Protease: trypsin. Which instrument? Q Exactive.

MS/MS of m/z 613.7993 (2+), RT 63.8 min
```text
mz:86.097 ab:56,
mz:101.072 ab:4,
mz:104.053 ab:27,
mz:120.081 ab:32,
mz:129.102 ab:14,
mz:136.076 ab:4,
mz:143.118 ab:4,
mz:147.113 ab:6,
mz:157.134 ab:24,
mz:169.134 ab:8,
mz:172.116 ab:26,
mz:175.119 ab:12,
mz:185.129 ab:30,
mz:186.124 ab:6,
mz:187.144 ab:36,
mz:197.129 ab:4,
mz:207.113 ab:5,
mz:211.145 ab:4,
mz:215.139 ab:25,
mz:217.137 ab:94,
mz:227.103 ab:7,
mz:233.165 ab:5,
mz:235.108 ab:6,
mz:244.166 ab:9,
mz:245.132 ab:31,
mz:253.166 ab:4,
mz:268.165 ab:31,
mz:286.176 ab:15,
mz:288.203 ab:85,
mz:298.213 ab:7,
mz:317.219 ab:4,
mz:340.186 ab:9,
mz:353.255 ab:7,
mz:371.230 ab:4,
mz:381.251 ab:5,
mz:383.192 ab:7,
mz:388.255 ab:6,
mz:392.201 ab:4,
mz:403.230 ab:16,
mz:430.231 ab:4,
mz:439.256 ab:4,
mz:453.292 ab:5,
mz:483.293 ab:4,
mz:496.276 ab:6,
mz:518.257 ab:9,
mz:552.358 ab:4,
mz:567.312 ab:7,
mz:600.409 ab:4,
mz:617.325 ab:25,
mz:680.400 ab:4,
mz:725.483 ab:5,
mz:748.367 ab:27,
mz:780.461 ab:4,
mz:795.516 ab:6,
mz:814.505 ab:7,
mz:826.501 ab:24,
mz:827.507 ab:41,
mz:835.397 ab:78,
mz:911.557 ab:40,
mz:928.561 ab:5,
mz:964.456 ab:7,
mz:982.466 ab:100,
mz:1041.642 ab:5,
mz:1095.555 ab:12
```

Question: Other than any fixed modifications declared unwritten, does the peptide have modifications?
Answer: No, none to report.

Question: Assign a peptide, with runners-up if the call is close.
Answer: MLFSMVDDIR (0.99)

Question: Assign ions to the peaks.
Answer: imm. L/I at 86.097, imm. M at 104.053, imm. F at 120.081, y1+ at 175.119, internal-FS-CO at 207.113, a2+ at 217.137, internal-FS at 235.108, b2+ at 245.132, y2+ at 288.203, b3+ at 392.201, y3+ at 403.230, y4+ at 518.257, y5+ at 617.325, y6+ at 748.367, y7+ at 835.397, y8-H2O+ at 964.456, y8+ at 982.466, y9+ at 1095.555

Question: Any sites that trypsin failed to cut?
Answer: It has none.

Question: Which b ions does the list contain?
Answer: b2 and b3.

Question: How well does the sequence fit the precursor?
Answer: The calculated m/z equals 613.7990; accordingly, the error equals +0.4 ppm.

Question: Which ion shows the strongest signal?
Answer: m/z 982.466 = y8+; the last 8 residues (FSMVDDIR), charge 1+.